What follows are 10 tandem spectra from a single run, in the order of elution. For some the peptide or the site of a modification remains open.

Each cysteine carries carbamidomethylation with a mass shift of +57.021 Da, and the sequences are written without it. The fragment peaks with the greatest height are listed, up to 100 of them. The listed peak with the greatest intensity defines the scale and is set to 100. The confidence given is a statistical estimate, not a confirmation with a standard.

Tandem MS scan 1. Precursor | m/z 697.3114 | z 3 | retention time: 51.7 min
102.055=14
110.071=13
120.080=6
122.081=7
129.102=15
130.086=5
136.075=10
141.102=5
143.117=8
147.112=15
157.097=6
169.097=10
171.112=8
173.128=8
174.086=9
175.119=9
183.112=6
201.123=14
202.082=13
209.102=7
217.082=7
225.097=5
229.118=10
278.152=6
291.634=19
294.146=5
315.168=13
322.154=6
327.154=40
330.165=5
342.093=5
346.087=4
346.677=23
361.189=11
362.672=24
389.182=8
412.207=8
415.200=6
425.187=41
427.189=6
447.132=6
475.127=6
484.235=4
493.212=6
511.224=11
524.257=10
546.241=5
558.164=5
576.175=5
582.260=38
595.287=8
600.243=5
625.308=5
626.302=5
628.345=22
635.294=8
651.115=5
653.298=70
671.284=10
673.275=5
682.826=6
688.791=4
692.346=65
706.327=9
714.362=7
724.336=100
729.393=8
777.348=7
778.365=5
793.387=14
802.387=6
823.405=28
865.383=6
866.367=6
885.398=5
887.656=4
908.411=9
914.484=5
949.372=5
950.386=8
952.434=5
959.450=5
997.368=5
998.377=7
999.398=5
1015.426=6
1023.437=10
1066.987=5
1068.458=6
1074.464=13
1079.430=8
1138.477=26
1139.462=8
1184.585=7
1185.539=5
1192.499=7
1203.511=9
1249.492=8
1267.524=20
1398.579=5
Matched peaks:
  147.112 y1
  294.146 y2
  425.187 y3
  524.257 y4
  595.287 y5
  692.346 y6
  346.677 y6 2+
  793.387 y7
  908.411 y8
  1023.437 y9
  1138.477 y10
  1267.524 y11
  225.097 b2
  511.224 b6
  582.260 b7
  291.634 b7 2+
  653.298 b8
  327.154 b8 2+
  724.336 b9
  362.672 b9 2+
  823.405 b10
  412.207 b10 2+
  952.434 b11
  1398.579 b15
  129.102 y1-H2O
  130.086 y1-NH3
  361.189 y3-CH4SO
  628.345 y6-CH4SO
  729.393 y7-CH4SO
  959.450 y9-CH4SO
  1203.511 y11-CH4SO
  1249.492 y11-H2O
  493.212 b6-H2O
  635.294 b8-H2O
  706.327 b9-H2O
  141.102 int(PA-CO)
  143.117 int(AV-CO)
  169.097 int(PA)
  171.112 int(AV)
  201.123 int(VE-CO)
  217.082 int(DT)
  229.118 int(VE)
  346.087 int(DDD)
  447.132 int(DDDT)
  475.127 int(EDDD)
  546.241 int(PAVMM[Oxidation])
  102.055 E immonium
  110.071 H immonium
ID: HSGASAAAAVEDDDTPAVMM[Oxidation]K - tentative; else HSGASAAAAVEDDDTPAVM[Oxidation]MK - tentative
The site of the modification is ambiguous.
Species: Marchantia polymorpha | Observed mass: 2088.912 Da

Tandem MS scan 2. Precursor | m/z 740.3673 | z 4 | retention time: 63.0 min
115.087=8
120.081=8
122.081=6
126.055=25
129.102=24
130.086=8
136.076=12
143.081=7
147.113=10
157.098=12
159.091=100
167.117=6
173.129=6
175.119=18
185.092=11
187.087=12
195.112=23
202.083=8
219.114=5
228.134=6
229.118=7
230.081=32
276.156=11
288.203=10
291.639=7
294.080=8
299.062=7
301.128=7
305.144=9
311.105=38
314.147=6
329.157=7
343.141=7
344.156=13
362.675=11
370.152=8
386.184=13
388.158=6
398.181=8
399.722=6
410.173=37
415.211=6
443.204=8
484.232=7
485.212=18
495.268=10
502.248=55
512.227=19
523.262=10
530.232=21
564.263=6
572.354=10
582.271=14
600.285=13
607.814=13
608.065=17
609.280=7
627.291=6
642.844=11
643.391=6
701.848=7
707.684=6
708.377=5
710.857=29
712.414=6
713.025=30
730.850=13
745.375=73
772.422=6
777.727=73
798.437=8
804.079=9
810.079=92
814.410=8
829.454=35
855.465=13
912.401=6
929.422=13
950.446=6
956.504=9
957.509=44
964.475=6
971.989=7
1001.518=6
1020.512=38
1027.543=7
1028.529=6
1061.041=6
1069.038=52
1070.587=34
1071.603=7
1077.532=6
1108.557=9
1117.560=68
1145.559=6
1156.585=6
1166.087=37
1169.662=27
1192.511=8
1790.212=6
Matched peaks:
  147.113 y1
  276.156 y2
  502.248 y4
  798.437 y7
  399.722 y7 2+
  855.465 y8
  956.504 y9
  1027.543 y10
  1156.585 y11
  642.844 y12 2+
  814.410 y15 2+
  971.989 y18 2+
  1020.512 y19 2+
  1069.038 y20 2+
  713.025 y20 3+
  1117.560 y21 2+
  745.375 y21 3+
  1166.087 y22 2+
  777.727 y22 3+
  810.079 y23 3+
  143.081 b2
  329.157 b3
  386.184 b4
  443.204 b5
  530.232 b6
  627.291 b7
  129.102 y1-H2O
  130.086 y1-NH3
  1108.557 y21-H2O 2+
  512.227 b6-H2O
  609.280 b7-H2O
  115.087 a2
  415.211 a5
  157.098 int(SP-CO)
  167.117 int(PP-CO)
  185.092 int(SP)
  195.112 int(PP)
  202.083 int(GGS)
  229.118 int(VE)
  301.128 int(WGG)
  159.091 W immonium
  957.509 y9 isotope
ID: AAWGGSPPPPPTDVVEDKEATGPAKPEEK isolated at M+1 - confident
Modifications: none | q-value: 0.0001 | Species: Marchantia polymorpha | Observed mass: 2957.440 Da (M+1 peak)

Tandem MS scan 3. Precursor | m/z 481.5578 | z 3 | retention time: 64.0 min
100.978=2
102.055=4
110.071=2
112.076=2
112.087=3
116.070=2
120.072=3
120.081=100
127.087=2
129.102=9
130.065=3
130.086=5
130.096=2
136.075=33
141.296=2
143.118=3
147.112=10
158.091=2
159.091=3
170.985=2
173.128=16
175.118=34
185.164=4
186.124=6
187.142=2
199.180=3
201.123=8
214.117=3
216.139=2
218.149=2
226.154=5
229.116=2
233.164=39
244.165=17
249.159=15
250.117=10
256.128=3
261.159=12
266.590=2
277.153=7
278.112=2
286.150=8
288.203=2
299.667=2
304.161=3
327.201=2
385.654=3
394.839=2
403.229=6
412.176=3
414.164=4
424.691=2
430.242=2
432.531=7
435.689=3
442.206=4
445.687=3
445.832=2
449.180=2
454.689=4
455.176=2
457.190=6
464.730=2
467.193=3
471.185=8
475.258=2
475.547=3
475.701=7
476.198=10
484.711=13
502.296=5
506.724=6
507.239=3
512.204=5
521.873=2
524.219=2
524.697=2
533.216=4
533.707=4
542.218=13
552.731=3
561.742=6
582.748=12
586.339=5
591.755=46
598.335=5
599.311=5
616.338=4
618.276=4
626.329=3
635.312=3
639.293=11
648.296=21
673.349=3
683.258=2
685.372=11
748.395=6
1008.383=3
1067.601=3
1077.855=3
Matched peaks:
  175.118 y1
  304.161 y2
  403.229 y3
  502.296 y4
  616.338 y5
  484.711 y8 2+
  542.218 y9 2+
  591.755 y10 2+
  394.839 y10 3+
  648.296 y11 2+
  432.531 y11 3+
  261.159 b2
  475.258 b4
  158.091 y1-NH3
  286.150 y2-H2O
  598.335 y5-H2O
  599.311 y5-NH3
  299.667 y5-H2O 2+
  475.701 y8-H2O 2+
  476.198 y8-NH3 2+
  533.216 y9-H2O 2+
  533.707 y9-NH3 2+
  582.748 y10-H2O 2+
  639.293 y11-H2O 2+
  233.164 a2
  186.124 int(NV-CO)
  201.123 int(VE-CO)
  214.117 int(NV)
  229.116 int(VE)
  102.055 E immonium
  112.087 R-NH3 immonium
  120.081 F immonium
ID: FLVDQEGNVVER with a calcium ion in place of two protons (+37.947 Da) (unlocalised) - fairly confident
Species: Marchantia polymorpha | Observed mass: 1441.652 Da

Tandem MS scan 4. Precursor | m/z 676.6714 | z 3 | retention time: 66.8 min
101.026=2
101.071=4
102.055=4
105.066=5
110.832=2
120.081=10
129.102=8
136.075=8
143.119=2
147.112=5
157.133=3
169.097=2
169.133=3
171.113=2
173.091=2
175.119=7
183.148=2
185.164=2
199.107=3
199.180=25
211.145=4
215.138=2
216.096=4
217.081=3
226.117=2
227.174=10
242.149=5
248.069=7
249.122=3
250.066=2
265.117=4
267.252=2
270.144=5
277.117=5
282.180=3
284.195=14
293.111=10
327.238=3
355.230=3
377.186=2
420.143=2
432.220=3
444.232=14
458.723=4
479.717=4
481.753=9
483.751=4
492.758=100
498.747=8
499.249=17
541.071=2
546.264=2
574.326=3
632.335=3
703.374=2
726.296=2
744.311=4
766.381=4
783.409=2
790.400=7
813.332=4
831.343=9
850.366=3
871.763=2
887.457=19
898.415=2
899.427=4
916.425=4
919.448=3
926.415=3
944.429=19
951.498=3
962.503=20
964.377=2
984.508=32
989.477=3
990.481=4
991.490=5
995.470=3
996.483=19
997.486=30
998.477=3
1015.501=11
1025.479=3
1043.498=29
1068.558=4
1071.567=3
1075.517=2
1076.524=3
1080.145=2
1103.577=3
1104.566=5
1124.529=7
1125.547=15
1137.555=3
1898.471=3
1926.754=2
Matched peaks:
  175.119 y1
  574.326 y6
  703.374 y7
  790.400 y8
  887.457 y9
  444.232 y9 2+
  984.508 y10
  492.758 y10 2+
  744.311 b6
  831.343 b7
  944.429 b8
  1043.498 b9
  483.751 y10-H2O 2+
  726.296 b6-H2O
  813.332 b7-H2O
  926.415 b8-H2O
  1025.479 b9-H2O
  102.055 a1
  1015.501 a9
  242.149 int(AGI)
ID: EEDRVDSIVPPSETAGIGR isolated at M+1 - confident
Modifications: none | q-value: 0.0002 | Observed mass: 2026.992 Da (M+1 peak)

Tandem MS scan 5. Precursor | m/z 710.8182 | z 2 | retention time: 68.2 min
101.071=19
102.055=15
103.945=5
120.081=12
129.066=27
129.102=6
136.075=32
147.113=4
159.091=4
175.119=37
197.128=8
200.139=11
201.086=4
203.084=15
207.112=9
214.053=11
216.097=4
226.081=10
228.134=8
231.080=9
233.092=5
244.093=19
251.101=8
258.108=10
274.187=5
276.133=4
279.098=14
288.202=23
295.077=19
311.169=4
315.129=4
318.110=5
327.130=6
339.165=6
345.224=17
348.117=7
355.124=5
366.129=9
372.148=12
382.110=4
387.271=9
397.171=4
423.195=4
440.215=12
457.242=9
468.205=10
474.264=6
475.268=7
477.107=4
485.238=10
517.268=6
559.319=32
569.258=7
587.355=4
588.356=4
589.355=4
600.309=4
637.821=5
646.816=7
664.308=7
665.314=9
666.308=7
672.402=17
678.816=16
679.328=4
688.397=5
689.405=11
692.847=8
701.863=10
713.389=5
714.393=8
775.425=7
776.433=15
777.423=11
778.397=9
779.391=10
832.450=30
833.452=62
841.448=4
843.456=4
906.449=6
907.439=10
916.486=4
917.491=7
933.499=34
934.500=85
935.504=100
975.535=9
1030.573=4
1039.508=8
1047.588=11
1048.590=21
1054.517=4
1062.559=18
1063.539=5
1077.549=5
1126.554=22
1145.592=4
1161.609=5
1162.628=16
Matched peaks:
  175.119 y1
  274.187 y2
  387.271 y3
  559.319 y5
  672.402 y6
  1126.554 y10
  295.077 b2
  382.110 b3
  1062.559 y10-CH4SO
  678.816 precursor-CH4SO 2+
  136.075 Y immonium
ID: MM[Dioxidation]SGM[Oxidation]YLGDLVR - tentative; else M[Dioxidation]MSGM[Oxidation]YLGDLVR - doubtful
The site of the modification is ambiguous.
Observed mass: 1419.622 Da

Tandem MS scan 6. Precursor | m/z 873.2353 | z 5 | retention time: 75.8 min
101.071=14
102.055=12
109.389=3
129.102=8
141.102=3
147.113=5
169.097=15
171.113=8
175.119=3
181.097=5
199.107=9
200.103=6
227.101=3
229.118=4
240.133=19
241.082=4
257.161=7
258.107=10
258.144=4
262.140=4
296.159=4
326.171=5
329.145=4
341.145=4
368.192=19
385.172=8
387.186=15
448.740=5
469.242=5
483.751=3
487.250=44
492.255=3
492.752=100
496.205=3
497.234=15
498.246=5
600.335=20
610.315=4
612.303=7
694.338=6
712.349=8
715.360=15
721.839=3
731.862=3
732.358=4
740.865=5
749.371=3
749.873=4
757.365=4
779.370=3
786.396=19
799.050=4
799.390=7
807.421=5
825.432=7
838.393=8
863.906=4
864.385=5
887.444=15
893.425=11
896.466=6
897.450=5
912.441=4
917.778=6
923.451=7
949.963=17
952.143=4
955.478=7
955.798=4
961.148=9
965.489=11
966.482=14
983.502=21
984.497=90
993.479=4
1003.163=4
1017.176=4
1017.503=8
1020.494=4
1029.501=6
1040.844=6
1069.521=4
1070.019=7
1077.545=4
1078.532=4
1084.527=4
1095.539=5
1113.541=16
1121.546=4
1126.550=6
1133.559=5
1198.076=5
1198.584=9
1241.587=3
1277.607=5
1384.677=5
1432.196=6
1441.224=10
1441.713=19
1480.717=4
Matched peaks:
  147.113 y1
  262.140 y2
  487.250 y4
  600.335 y5
  715.360 y6
  786.396 y7
  887.444 y8
  984.497 y9
  492.752 y9 2+
  1113.541 y10
  1241.587 y11
  1480.717 y14
  740.865 y14 2+
  258.144 b2
  387.186 b3
  712.349 b6
  825.432 b7
  896.466 b8
  448.740 b8 2+
  983.502 b9
  492.255 b9 2+
  1384.677 b25 2+
  923.451 b25 3+
  1441.224 b26 2+
  961.148 b26 3+
  1017.176 b28 3+
  1040.844 b29 3+
  1126.550 b31 3+
  129.102 y1-H2O
  469.242 y4-H2O
  1095.539 y10-H2O
  612.303 y11-H2O 2+
  731.862 y14-H2O 2+
  732.358 y14-NH3 2+
  240.133 b2-H2O
  694.338 b6-H2O
  807.421 b7-H2O
  965.489 b9-H2O
  966.482 b9-NH3
  912.441 b17-NH3 2+
  1432.196 b26-H2O 2+
  102.055 a1
  141.102 int(PA-CO)
  169.097 int(PA)
  171.113 int(PT-CO)
  181.097 int(PT-H2O)
  199.107 int(PT)
  200.103 int(AQ)
  227.101 int(EP)
  229.118 int(EV)
  258.107 int(EQ)
  296.159 int(PPT)
  326.171 int(PEV)
  329.145 int(AEQ)
  341.145 int(PQD)
  368.192 int(PAAQ)
  385.172 int(PTAD)
  497.234 int(PAAQE)
  101.071 Q immonium
  1017.503 b28 3+ isotope
  1441.713 b26 2+ isotope
ID: EKEPEVIASPPTPAEQHNEKDNVDILPAAQEPTADLPQDK isolated at M+1 - fairly confident
Modifications: none | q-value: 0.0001 | Species: Marchantia polymorpha | Observed mass: 4361.140 Da (M+1 peak)

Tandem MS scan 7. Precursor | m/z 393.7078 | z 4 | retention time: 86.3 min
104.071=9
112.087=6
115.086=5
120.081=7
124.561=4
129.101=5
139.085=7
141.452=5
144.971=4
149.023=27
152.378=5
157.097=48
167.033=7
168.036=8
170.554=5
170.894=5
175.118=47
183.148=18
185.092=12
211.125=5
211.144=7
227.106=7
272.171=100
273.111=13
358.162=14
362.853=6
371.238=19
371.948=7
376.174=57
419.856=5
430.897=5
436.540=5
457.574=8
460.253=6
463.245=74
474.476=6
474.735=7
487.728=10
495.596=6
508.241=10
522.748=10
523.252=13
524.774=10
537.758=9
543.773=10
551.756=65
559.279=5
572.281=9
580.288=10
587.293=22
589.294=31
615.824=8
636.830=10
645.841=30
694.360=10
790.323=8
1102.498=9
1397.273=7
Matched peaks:
  175.118 y1
  272.171 y2
  371.238 y3
  524.774 y10 2+
  589.294 y11 2+
  645.841 y12 2+
  694.360 y13 2+
  371.948 y14 4+
  185.092 b2
  790.323 b7
  1102.498 b11
  580.288 y11-H2O 2+
  636.830 y12-H2O 2+
  157.097 a2
  112.087 R-NH3 immonium
ID: SPPIEEVIAAGVVPR, carrying a calcium ion in place of two protons (+37.947 Da) at an undetermined site - fairly confident
Species: Marchantia polymorpha | Observed mass: 1570.802 Da

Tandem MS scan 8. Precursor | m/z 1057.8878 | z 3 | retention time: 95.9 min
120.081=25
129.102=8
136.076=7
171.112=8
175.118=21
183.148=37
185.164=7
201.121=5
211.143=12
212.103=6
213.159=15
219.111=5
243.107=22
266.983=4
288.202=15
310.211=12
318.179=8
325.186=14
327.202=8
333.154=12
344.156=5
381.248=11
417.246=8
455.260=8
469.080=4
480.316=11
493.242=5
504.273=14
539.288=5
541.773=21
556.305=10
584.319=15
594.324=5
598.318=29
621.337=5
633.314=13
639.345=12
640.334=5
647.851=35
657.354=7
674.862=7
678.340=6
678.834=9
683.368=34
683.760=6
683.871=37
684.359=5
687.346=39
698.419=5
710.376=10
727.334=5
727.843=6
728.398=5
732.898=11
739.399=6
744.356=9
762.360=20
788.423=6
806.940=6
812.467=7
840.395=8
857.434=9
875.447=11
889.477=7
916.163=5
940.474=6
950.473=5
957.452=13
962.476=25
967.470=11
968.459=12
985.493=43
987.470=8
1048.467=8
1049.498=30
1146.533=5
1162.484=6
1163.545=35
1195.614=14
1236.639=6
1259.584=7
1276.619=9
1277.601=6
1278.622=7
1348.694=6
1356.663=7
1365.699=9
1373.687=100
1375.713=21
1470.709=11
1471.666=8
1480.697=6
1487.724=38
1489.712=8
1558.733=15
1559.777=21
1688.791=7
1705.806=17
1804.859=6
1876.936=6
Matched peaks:
  175.118 y1
  288.202 y2
  417.246 y3
  504.273 y4
  633.314 y5
  762.360 y6
  875.447 y7
  962.476 y8
  1049.498 y9
  1163.545 y10
  1276.619 y11
  1373.687 y12
  687.346 y12 2+
  1487.724 y13
  744.356 y13 2+
  213.159 b2
  327.202 b3
  455.260 b4
  556.305 b5
  657.354 b6
  728.398 b7
  857.434 b8
  985.493 b9
  1195.614 b11
  1146.533 y10-NH3
  1356.663 y12-NH3
  678.340 y12-H2O 2+
  678.834 y12-NH3 2+
  1470.709 y13-NH3
  1688.791 y15-NH3
  539.288 b5-NH3
  639.345 b6-H2O
  640.334 b6-NH3
  710.376 b7-H2O
  840.395 b8-NH3
  967.470 b9-H2O
  968.459 b9-NH3
  1348.694 b13-NH3
  185.164 a2
  171.112 int(VA)
  183.148 int(PI-CO)
  201.121 int(SL)
  211.143 int(PI)
  212.103 int(NP)
  219.111 int(FA)
  243.107 int(NQ)
  310.211 int(PIV)
  318.179 int(AVF)
  325.186 int(NPL)
  333.154 int(FAN)
  344.156 int(NQT)
  381.248 int(PIVA)
  480.316 int(PIVAV)
  120.081 F immonium
ID: LVNQTTAEQPIVAVFANPLNSSLEESEIR isolated at M+2 - confident
Modifications: none | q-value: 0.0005 | Species: Marchantia polymorpha | Observed mass: 3170.642 Da (M+2 peak)

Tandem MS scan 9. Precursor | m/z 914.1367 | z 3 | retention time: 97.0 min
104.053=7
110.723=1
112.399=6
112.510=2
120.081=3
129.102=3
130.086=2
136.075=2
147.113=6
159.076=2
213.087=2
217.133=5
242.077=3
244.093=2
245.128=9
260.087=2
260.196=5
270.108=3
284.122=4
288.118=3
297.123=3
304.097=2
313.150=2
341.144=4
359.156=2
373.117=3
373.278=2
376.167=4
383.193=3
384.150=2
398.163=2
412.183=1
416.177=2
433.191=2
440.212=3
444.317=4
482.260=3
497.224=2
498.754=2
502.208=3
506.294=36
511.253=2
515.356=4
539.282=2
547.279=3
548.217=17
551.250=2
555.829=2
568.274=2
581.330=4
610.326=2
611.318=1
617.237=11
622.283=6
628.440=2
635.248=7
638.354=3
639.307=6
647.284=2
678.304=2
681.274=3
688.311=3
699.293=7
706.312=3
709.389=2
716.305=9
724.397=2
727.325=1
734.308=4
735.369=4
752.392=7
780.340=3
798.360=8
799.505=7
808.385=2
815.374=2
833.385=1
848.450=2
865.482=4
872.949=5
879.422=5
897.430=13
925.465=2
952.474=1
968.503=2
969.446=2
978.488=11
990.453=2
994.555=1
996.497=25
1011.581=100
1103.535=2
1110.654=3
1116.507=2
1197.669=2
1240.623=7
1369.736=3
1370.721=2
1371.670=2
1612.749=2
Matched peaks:
  147.113 y1
  260.196 y2
  373.278 y3
  444.317 y4
  515.356 y5
  628.440 y6
  799.505 y8
  1011.581 y10
  506.294 y10 2+
  1110.654 y11
  555.829 y11 2+
  1369.736 y14
  872.949 y17 2+
  159.076 b2
  288.118 b3
  359.156 b4
  416.177 b5
  699.293 b8
  798.360 b9
  897.430 b10
  996.497 b11
  1240.623 b13
  1371.670 b14
  129.102 y1-H2O
  130.086 y1-NH3
  994.555 y10-NH3
  270.108 b3-H2O
  341.144 b4-H2O
  398.163 b5-H2O
  879.422 b10-H2O
  978.488 b11-H2O
  968.503 a11
  213.087 int(PD)
  217.133 int(PF-CO)
  242.077 int(GDS-H2O)
  245.128 int(PF)
  260.087 int(GDS)
  284.122 int(PGE)
  304.097 int(MGD)
  376.167 int(PFM)
  383.193 int(PGEV)
  384.150 int(PDGN)
  433.191 int(PFMG)
  482.260 int(PGEVV)
  548.217 int(PFMGD)
  568.274 int(PDGNLA)
  581.330 int(PGEVVV)
  635.248 int(PFMGDS)
  104.053 M immonium
  120.081 F immonium
ID: ASEAGPGEVVVPFMGDSVPDGNLAAILK - confident
Modifications: none | Error: +3.4 ppm | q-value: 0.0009 | Observed mass: 2739.388 Da

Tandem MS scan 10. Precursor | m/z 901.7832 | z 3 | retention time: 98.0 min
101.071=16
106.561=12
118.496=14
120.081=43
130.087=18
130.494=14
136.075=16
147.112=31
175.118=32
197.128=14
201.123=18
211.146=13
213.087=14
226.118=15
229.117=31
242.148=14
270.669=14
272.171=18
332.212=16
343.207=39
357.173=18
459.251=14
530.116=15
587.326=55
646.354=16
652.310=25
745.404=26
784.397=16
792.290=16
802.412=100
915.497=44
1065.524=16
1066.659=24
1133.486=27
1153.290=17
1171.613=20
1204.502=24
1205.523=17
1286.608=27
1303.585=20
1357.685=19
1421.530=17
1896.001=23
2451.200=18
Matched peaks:
  175.118 y1
  343.207 y3
  587.326 y5
  745.404 y7
  802.412 y8
  915.497 y9
  1171.613 y11
  792.290 b7
  1133.486 b10
  1303.585 b12
  784.397 y8-H2O
  242.148 a3
  201.123 int(DL-CO)
  229.117 int(DL)
  357.173 int(IDQ)
  101.071 Q immonium
  120.081 F immonium
  136.075 Y immonium
ID: APTYDEDLLDAVIDQQLGGTPFPAR isolated at M+1 - fairly confident
Modifications: none | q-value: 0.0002 | Species: Marchantia polymorpha | Observed mass: 2702.328 Da (M+1 peak)

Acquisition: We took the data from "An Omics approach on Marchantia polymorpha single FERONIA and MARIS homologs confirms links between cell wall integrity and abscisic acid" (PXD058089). This one is from Marchantia polymorpha. Sample conditions: run type: fraction series; material: thallus with rhizoids; pooled conditions: Tak-1, Tak-2, Mpfer-1, Mpmri-1; extract: strong cation exchange fractionation; fraction: SCX fraction 6. For digestion, trypsin was used. How were the spectra acquired? On Q Exactive Plus, using HCD.